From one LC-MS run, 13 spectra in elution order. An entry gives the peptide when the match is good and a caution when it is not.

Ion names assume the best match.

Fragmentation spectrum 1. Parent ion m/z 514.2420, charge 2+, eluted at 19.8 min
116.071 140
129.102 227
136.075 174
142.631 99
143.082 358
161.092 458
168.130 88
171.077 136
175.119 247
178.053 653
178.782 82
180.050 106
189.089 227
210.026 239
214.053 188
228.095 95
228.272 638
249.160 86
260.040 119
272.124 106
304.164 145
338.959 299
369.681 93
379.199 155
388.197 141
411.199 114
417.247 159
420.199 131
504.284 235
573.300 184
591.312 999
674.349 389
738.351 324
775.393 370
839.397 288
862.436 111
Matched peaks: [(175.119, "y1"), (304.164, "y2"), (417.247, "y3"), (504.284, "y4"), (591.312, "y5"), (738.351, "y6"), (369.681, "y6^2"), (839.397, "y7"), (420.199, "y7^2"), (189.089, "b2"), (573.300, "y5-H2O"), (674.349, "y6-CH4SO"), (411.199, "y7-H2O^2"), (862.436, "y8-CH4SO"), (171.077, "b2-H2O"), (272.124, "b3-H2O"), (161.092, "a2")]
Suggested sequence: TSTM(+15.99)SSLER (99%)

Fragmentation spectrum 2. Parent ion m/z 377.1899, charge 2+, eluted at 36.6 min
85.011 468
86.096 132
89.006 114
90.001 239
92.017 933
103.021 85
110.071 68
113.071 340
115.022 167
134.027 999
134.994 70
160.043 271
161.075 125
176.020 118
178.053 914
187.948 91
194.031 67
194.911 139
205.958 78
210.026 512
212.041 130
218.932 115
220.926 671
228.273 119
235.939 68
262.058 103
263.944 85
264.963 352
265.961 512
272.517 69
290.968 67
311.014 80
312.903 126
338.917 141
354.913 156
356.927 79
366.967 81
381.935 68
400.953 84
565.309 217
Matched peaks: [(565.309, "y5"), (161.075, "a2")]
Suggested sequence: GMAATFR (60%) or anything else (40%)

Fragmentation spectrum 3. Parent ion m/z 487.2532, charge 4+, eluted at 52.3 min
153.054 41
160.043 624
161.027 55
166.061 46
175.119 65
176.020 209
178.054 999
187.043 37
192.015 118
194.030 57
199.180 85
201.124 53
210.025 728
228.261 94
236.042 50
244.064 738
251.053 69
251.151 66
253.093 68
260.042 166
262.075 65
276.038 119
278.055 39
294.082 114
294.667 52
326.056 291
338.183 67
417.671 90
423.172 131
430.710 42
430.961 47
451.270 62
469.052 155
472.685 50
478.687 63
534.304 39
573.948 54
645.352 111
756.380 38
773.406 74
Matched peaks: [(175.119, "y1"), (338.183, "y2"), (451.270, "y3"), (294.667, "y4^2"), (645.352, "y5"), (773.406, "y6"), (573.948, "y14^3"), (430.710, "y14^4"), (756.380, "y6-NH3"), (199.180, "a2"), (430.961, "y14^4+i")]
Suggested sequence: LLHDIHSEDIQGHLYR (90%)

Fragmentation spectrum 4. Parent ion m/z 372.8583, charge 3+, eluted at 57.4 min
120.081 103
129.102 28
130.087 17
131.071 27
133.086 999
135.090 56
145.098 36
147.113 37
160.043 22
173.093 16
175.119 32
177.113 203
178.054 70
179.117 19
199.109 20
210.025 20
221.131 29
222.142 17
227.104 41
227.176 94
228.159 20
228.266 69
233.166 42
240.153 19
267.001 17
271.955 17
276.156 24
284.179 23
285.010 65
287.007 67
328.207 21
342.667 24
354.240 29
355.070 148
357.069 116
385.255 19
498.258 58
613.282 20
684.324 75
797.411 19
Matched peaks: [(175.119, "y1"), (498.258, "y3"), (613.282, "y4"), (684.324, "y5"), (342.667, "y5^2"), (797.411, "y6"), (173.093, "b2"), (145.098, "a2"), (120.081, "imm. F")]
Suggested sequence: ATFIADHWR (90%)

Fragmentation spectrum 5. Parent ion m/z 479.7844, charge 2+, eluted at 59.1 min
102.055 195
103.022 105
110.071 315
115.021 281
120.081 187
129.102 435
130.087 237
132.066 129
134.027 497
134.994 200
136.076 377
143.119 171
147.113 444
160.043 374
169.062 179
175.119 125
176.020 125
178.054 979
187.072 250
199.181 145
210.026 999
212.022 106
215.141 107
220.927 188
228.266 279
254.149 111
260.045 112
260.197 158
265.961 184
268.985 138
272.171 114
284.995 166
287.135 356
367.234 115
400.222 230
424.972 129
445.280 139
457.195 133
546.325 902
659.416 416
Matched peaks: [(147.113, "y1"), (260.197, "y2"), (445.280, "y4"), (546.325, "y5"), (659.416, "y6"), (187.072, "b2"), (129.102, "y1-H2O"), (130.087, "y1-NH3"), (169.062, "b2-H2O"), (102.055, "a1"), (287.135, "internal TNA"), (400.222, "internal ITNA")]
Suggested sequence: EGLITNAIK (99%)

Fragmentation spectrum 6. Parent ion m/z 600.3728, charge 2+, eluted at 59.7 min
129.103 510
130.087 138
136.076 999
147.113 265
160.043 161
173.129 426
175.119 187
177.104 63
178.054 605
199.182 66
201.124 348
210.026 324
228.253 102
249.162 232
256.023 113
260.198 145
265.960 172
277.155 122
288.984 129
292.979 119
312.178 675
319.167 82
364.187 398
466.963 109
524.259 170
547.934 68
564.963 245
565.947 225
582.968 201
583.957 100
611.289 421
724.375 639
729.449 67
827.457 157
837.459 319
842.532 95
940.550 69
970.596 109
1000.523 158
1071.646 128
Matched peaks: [(147.113, "y1"), (260.198, "y2"), (729.449, "y6"), (842.532, "y7"), (970.596, "y8"), (1071.646, "y9"), (827.457, "b7"), (940.550, "b8"), (129.103, "y1-H2O"), (130.087, "y1-NH3")]
Suggested sequence: KTQLEQVLLK (90%)

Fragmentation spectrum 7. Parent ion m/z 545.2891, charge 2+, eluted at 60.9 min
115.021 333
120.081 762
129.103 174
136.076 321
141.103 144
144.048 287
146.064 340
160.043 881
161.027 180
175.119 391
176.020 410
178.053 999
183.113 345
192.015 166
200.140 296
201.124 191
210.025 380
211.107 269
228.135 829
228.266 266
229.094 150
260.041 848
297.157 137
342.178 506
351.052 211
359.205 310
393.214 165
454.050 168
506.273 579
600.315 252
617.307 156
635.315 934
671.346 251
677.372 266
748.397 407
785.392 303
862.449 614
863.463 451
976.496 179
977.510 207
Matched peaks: [(175.119, "y1"), (359.205, "y3"), (506.273, "y4"), (635.315, "y5"), (748.397, "y6"), (862.449, "y7"), (976.496, "y8"), (228.135, "b2"), (342.178, "b3"), (617.307, "y5-H2O"), (211.107, "b2-NH3"), (200.140, "a2"), (229.094, "internal NN"), (120.081, "imm. F")]
Suggested sequence: LNNIEFPSR (99%)

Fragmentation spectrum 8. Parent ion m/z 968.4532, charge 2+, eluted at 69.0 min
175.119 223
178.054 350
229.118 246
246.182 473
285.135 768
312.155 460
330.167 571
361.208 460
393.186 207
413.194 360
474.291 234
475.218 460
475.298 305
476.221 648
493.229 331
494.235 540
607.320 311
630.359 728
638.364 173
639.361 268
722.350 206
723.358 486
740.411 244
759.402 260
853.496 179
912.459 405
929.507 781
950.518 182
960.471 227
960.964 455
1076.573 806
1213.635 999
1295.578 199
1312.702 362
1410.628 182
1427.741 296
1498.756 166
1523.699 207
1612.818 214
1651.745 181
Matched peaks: [(175.119, "y1"), (1295.578, "y11"), (1410.628, "y12"), (1523.699, "y13"), (1651.745, "y14"), (285.135, "b2"), (413.194, "b3")]
Suggested sequence: FHQLDINDDDSVNTFR (90%)

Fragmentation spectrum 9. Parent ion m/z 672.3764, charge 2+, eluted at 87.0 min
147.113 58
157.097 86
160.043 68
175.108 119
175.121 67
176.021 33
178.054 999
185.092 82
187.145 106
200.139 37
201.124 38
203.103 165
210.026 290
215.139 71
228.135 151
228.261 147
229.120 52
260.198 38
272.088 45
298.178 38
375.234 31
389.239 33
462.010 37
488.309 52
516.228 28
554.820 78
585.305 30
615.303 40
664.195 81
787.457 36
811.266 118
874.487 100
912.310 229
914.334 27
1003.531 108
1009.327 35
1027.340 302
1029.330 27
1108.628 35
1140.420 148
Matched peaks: [(147.113, "y1"), (260.198, "y2"), (389.239, "y3"), (488.309, "y4"), (787.457, "y7"), (874.487, "y8"), (1003.531, "y9"), (228.135, "b3"), (200.139, "a3")]
Suggested sequence: GGILESDAIVEIK (90%)

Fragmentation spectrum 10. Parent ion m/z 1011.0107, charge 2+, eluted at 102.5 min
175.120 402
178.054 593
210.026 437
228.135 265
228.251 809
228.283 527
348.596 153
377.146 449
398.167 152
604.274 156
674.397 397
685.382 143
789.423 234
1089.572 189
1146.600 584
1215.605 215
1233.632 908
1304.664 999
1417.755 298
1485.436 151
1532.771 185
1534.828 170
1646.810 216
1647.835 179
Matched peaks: [(175.120, "y1"), (674.397, "y5"), (789.423, "y6"), (1089.572, "y9"), (1146.600, "y10"), (1233.632, "y11"), (1304.664, "y12"), (1417.755, "y13"), (1532.771, "y14"), (1646.810, "y15"), (228.135, "b3"), (604.274, "b6"), (1215.605, "y11-H2O"), (377.146, "internal FND")]
Suggested sequence: AGVFNDLASGSNVDLC(+57.02)IIR (99%)

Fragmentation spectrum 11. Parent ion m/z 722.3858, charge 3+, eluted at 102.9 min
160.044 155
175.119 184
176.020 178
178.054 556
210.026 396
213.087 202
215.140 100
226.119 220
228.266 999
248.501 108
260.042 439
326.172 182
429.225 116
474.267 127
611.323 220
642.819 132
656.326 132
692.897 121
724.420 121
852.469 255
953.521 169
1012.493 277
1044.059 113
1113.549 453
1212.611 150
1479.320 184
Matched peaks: [(175.119, "y1"), (474.267, "y4"), (611.323, "y5"), (724.420, "y6"), (852.469, "y8"), (1012.493, "y9"), (1113.549, "y10"), (1212.611, "y11"), (656.326, "b6"), (953.521, "b9"), (326.172, "internal PDI")]
Suggested sequence: SDKPDILLAVTC(+57.02)GALHIADR (90%)

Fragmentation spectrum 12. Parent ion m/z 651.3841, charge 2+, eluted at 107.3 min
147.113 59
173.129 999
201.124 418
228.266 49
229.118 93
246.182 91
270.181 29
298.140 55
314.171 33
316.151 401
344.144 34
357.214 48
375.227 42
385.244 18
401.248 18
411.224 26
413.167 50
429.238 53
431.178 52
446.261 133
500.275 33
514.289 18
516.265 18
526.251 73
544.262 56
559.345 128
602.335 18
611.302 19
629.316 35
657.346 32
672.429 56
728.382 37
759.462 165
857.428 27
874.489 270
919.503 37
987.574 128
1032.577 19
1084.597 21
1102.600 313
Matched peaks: [(147.113, "y1"), (919.503, "y8"), (1032.577, "y9"), (270.181, "b3")]
Suggested sequence: LGVLGFLNLNNK (90%)
Probable co-eluting peptide: SLDLDSIIAEVK (2+, m/z 651.86): b2 201.124, y2 246.182, b3 316.151, y3 375.227, b4 429.238, y4 446.261, b5 544.262, y5 559.345, y6 672.429, y7 759.462, y8 874.489, y9 987.574, y10 1102.600

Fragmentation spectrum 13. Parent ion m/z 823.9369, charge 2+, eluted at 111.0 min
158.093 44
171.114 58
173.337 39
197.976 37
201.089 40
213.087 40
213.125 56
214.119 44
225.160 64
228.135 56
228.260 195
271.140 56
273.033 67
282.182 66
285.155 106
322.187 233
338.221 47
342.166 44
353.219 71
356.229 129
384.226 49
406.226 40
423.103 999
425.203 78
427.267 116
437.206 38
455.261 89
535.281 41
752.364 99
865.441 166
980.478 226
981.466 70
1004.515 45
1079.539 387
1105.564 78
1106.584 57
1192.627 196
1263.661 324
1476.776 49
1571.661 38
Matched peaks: [(322.187, "y2"), (752.364, "y6"), (865.441, "y7"), (980.478, "y8"), (1079.539, "y9"), (1192.627, "y10"), (1263.661, "y11"), (1476.776, "y14"), (171.114, "b2"), (228.135, "b3"), (285.155, "b4"), (384.226, "b5"), (455.261, "b6"), (158.093, "y1-NH3"), (356.229, "a5"), (427.267, "a6"), (214.119, "internal GGV")]
Suggested sequence: GLGGVAIVDLSLDDFR (90%)

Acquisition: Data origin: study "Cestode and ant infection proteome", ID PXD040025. organism=Temnothorax nylanderi. Protein cleavage by trypsin. The mass spectrometer used was Q Exactive HF, with HCD as the fragmentation method.